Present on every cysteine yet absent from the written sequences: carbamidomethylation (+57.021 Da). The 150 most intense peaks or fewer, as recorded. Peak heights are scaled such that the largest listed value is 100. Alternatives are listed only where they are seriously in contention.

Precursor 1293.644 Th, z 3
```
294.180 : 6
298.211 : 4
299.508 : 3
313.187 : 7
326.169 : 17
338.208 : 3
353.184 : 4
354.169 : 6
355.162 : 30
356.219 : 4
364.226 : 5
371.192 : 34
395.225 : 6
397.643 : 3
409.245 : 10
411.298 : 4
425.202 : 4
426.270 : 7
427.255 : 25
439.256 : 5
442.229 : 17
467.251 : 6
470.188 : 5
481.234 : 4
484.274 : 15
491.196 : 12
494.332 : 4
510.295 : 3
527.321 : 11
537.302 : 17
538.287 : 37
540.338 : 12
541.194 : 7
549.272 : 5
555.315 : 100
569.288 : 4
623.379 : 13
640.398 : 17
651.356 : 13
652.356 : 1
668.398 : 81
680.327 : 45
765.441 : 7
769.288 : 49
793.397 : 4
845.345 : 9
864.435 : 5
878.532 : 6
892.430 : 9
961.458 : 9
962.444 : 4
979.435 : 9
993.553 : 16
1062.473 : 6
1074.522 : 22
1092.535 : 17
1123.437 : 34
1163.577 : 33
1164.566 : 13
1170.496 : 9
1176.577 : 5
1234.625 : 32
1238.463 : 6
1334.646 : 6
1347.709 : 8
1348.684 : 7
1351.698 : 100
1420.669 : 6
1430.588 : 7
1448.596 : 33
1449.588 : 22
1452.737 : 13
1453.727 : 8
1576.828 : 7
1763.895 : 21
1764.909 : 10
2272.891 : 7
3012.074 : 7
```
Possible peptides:
  LALQEIPIDPEQPMFDYDPLTTPGGSHITNQSIAAV | 90%
PTMs: none
Molecular formula: C173H268N42O57S
Theoretical neutral mass: 3877.9084 Da
Cleavages seen: 11 of 35
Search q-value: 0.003
From protein: Fucose-specific lectin (SMACR_08704, A0A8S8ZP26)
Species: Sordaria macrospora
Measured neutral mass: 3877.910 Da
Cleavage: one end was not made by the enzyme
Order taken from the database: L1-L3, P10-Q12, P13-D18, P19-T21, P23-V36
Assignments: 298.211 is b3, 313.187 is internal ALQ, 326.169 is internal PID, 355.162 is internal PEQ, 371.192 is internal LQE, 409.245 is b4-NH3, 426.270 is b4, 439.256 is internal IPID, 442.229 is internal ALQE, 470.188 is internal DPEQ, 484.274 is internal LQEI, 491.196 is internal PMFD, 537.302 is b5-H2O, 538.287 is b5-NH3, 541.194 is internal FDYD, 549.272 is internal PGGSHI, 555.315 is b5, 640.398 is a6, 651.356 is b6-NH3, 652.356 is b6-NH3 M+1, 668.398 is b6, 680.327 is internal PIDPEQ, 765.441 is b7, 769.288 is internal PMFDYD, 878.532 is b8, 993.553 is b9, 1334.646 is y14-NH3, 1347.709 is b12, 1351.698 is y14, 1452.737 is y15, 1763.895 is y18, 1764.909 is y18 M+1

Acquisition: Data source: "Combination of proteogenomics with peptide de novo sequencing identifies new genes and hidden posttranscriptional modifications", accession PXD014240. The biological source of the sample is Sordaria macrospora. Recorded for this sample: strain: R19027 (wild type); genotype: wild type; genome: PRJNA391581; material: mycelium; time: 7 days; medium: BMM liquid medium; method: trypsin digestion, pH 8. The proteins were cleaved with trypsin.